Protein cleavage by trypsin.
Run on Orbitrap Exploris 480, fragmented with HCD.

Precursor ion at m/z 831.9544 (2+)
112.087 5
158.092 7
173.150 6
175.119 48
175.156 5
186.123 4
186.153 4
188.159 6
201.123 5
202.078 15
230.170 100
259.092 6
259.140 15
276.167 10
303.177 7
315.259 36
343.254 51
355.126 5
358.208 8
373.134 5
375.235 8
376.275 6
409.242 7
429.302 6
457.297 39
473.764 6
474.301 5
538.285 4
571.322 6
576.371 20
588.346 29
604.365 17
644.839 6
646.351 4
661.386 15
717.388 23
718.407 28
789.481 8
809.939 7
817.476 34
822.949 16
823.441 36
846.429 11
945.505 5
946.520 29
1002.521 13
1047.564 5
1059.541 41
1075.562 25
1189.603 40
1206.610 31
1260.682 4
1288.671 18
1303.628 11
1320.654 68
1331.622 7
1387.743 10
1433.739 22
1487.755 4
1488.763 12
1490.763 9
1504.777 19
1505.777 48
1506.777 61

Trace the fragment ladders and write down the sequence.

The precursor, m/z 831.9544 with charge state 2+, has neutral mass 1661.894 Da.

In the y series, reading runs from the C-terminus and begins at water plus a proton (19.018):
y1 175.119: +156.101 = R
y2 276.167: +101.048 = T
y3 375.235: +99.068 = V
y4 474.301: +99.066 = V
y5 588.346: +114.045 = N
y6 717.388: +129.042 = E
y7 846.429: +129.041 = E
y8 945.505: +99.076 = V
y9 1002.521: +57.016 = G
y10 1059.541: +57.020 = G
y11 1206.610: +147.069 = F
y12 1320.654: +114.044 = N
Subtracting the last y ion from MH+: 342.25 = L/I with the terminal +229.16

Start at 1.007 (a proton) and follow the b series from the N-terminus:
b1 343.254: +342.247 = L/I with the terminal +229.16
b2 457.297: +114.043 = N
b3 604.365: +147.068 = F
b4 661.386: +57.021 = G
b5 718.407: +57.021 = G
b6 817.476: +99.069 = V
b7 946.520: +129.044 = E
b8 1075.562: +129.042 = E
b9 1189.603: +114.041 = N
b10 1288.671: +99.068 = V
b11 1387.743: +99.072 = V
Difference between MH+ less water and the last b ion: 257.15 = a mass that would fit R + T

The sequence assigned to this spectrum is [+229.1629]-LNFGGVEENVVTR, and its computed mass is 1661.894 Da. The masses do not tell L from I, so that choice is not read from the ladders.

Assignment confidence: 99%
Peak assignments:
mz,ion
112.087,Imm-R-NH3
158.092,y1-NH3
175.119,y1
201.123,internal VT
230.170,intact tag
259.092,internal EE
259.140,y2-NH3
276.167,y2
315.259,a1
343.254,b1
355.126,internal EEN-H2O
358.208,y3-NH3
373.134,internal EEN
375.235,y3
429.302,a2
457.297,b2
474.301,y4
571.322,y5-NH3
576.371,a3
588.346,y5
604.365,b3
661.386,b4
717.388,y6
718.407,b5
789.481,a6
817.476,b6
822.949,precursor-H2O(2+)
823.441,precursor-NH3(2+)
846.429,y7
945.505,y8
946.520,b7
1002.521,y9
1047.564,a8
1059.541,y10
1075.562,b8
1189.603,b9
1206.610,y11
1260.682,a10
1288.671,b10
1303.628,y12-NH3
1320.654,y12
1387.743,b11